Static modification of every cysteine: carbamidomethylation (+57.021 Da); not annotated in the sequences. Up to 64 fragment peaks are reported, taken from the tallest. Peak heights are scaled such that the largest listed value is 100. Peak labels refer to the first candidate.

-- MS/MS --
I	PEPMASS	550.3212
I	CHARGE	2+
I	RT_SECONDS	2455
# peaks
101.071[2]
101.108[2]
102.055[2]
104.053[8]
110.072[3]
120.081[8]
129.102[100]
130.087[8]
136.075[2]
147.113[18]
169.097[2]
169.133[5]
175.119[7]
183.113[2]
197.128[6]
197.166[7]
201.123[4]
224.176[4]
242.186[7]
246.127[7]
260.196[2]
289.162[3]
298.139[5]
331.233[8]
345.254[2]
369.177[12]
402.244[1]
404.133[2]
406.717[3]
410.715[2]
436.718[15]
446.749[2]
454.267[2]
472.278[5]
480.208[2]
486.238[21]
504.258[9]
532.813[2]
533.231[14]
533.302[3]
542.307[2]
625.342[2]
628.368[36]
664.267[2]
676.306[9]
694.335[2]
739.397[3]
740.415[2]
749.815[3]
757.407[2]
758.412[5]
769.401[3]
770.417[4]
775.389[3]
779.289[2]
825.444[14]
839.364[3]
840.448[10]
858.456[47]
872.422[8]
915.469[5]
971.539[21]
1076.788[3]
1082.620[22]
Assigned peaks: a1 = 101.108 | imm(E) = 102.055 | y1-H2O = 129.102 | y1-NH3 = 130.087 | y1 = 147.113 | b2-H2O = 224.176 | b2 = 242.186 | y2 = 260.196 | int. EPA = 298.139 | y3 = 331.233 | int. PAEA = 369.177 | b4-H2O = 454.267 | b4 = 472.278 | y6 = 628.368 | y7-H2O = 739.397 | y7 = 757.407 | b7 = 769.401 | b8 = 840.448 | y8 = 858.456 | y9 = 971.539
Top hit: KLTEPAEALK
Chance of being right: 99%
Alternative assignments: none
Mods: none
Elemental formula: C49H86N12O16
Monoisotopic mass: 1098.6285 Da
Intensity explained: 56%
Cleavages seen: 7 of 9
Stretches of unproven order: P5-E7

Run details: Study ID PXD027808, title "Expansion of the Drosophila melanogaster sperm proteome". The sample was taken from Drosophila melanogaster. Sample conditions: strain: w1118; material: sperm from seminal vesicles; time: 7 days old; medium: cornmeal medium. Proteins were subjected to digestion with trypsin. Analysis was carried out on Q Exactive.